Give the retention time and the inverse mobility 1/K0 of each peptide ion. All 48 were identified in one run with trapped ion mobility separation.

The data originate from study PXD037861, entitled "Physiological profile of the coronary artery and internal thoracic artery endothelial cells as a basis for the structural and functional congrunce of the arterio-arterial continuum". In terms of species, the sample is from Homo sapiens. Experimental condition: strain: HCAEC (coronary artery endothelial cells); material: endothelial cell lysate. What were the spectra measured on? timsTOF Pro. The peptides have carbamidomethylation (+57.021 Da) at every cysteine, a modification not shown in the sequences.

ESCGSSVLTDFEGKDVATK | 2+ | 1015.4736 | 21.8 min | 1.210
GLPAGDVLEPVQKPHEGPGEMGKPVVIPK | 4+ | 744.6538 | 23.4 min | 1.089
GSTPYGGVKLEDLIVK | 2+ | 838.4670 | 28.4 min | 1.128
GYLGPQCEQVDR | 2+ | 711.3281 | 13.8 min | 0.998
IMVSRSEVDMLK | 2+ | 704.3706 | 19.7 min | 1.055
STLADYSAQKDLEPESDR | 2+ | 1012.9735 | 17.2 min | 1.210
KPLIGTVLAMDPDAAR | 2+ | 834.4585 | 28.2 min | 1.101
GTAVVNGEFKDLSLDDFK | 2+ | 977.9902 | 29.7 min | 1.220
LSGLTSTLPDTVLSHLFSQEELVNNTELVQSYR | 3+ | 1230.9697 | 46.2 min | 1.194
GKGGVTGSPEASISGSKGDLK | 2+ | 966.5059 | 10.7 min | 1.141
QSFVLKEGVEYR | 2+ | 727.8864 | 18.3 min | 1.049
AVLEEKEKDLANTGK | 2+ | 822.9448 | 10.9 min | 1.106
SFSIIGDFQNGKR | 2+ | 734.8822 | 24.2 min | 1.055
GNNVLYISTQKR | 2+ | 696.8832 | 13.8 min | 1.026
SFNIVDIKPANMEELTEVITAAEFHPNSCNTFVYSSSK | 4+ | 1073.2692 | 45.0 min | 1.077
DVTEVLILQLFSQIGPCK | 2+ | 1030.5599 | 47.4 min | 1.275
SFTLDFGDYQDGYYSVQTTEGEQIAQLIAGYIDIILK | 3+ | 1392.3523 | 48.0 min | 1.264
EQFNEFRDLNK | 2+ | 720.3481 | 17.3 min | 1.002
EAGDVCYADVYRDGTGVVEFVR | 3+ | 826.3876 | 30.5 min | 1.053
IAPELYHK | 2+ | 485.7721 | 10.8 min | 0.857
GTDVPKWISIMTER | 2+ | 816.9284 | 32.6 min | 1.105
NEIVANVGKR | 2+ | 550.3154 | 9.3 min | 0.928
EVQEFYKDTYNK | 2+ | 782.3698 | 14.0 min | 1.041
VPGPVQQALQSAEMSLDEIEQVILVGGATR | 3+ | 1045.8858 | 47.6 min | 1.248
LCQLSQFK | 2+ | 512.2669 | 15.9 min | 0.859
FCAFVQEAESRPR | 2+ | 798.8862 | 18.0 min | 1.128
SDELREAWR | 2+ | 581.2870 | 13.5 min | 0.915
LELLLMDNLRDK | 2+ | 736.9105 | 30.6 min | 1.092
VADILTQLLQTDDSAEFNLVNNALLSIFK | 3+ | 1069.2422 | 47.6 min | 1.138
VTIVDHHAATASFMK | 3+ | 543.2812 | 15.5 min | 0.930
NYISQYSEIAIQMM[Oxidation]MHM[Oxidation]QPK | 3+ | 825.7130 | 37.1 min | 1.085
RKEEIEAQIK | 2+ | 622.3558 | 8.0 min | 0.974
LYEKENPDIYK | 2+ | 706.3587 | 12.0 min | 1.016
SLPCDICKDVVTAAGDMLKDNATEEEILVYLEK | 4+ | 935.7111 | 46.7 min | 1.153
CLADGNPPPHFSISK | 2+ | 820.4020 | 18.1 min | 1.077
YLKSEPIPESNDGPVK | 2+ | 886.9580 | 14.3 min | 1.123
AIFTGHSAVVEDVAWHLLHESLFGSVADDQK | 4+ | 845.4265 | 44.8 min | 1.009
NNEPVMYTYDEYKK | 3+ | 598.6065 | 17.2 min | 0.871
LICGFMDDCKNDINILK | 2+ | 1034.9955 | 29.7 min | 1.236
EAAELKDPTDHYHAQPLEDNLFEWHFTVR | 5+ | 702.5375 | 32.2 min | 0.980
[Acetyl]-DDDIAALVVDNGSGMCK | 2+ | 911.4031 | 34.6 min | 1.199
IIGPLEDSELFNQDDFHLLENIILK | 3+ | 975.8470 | 46.9 min | 1.133
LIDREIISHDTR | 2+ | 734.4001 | 12.7 min | 1.048
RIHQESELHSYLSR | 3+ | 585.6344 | 11.9 min | 0.903
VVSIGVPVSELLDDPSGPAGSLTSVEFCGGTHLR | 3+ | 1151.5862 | 41.0 min | 1.172
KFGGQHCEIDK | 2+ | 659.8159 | 7.0 min | 0.941
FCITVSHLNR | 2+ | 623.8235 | 18.6 min | 0.978
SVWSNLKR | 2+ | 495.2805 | 14.0 min | 0.859